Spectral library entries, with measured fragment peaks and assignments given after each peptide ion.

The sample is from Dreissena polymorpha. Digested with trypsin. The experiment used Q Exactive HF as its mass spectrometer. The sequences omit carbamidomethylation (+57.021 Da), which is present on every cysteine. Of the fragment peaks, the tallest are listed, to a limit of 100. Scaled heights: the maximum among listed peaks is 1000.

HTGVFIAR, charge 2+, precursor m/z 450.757
> 69.071 10
> 70.066 130
> 72.081 83 [imm(V)]
> 74.061 28 [imm(T)]
> 83.061 26
> 84.045 15
> 84.081 98
> 86.097 527 [imm(L/I)]
> 87.056 10
> 101.108 24
> 102.055 24
> 110.072 1000 [imm(H)]
> 112.087 12 [imm(R-NH3)]
> 120.081 60 [imm(F)]
> 127.087 23
> 129.066 24
> 129.102 125
> 130.087 31
> 136.075 65
> 138.066 14
> 147.113 97
> 155.081 11
> 158.093 37 [y1-NH3]
> 166.097 56
> 167.093 14
> 175.119 176 [y1]
> 183.113 29
> 185.129 14 [int IA]
> 193.109 13
> 194.092 15
> 195.088 57
> 211.118 13 [a2]
> 213.154 24
> 213.179 24
> 226.155 73
> 228.135 49
> 229.130 39 [y2-NH3]
> 239.113 125 [b2]
> 244.093 52
> 244.165 411
> 246.157 23 [y2]
> 249.159 13
> 258.144 15 [int TGV]
> 304.165 28 [int GVF]
> 315.130 53
> 340.150 14
> 342.213 15 [y3-NH3]
> 357.179 11
> 359.238 12 [y3]
> 383.193 14
> 386.228 12
> 405.212 15 [int TGVF]
> 411.231 10
> 415.198 26
> 419.737 11
> 428.213 11
> 433.235 13
> 441.751 132 [precursor-H2O²⁺]
> 506.313 43 [y4]
> 543.314 24
> 605.380 27 [y5]
> 616.377 10
> 662.399 181 [y6]
> 672.363 11
> 674.393 11
> 763.446 148 [y7]
> 773.430 92
> 786.403 15
Confidence: 0.99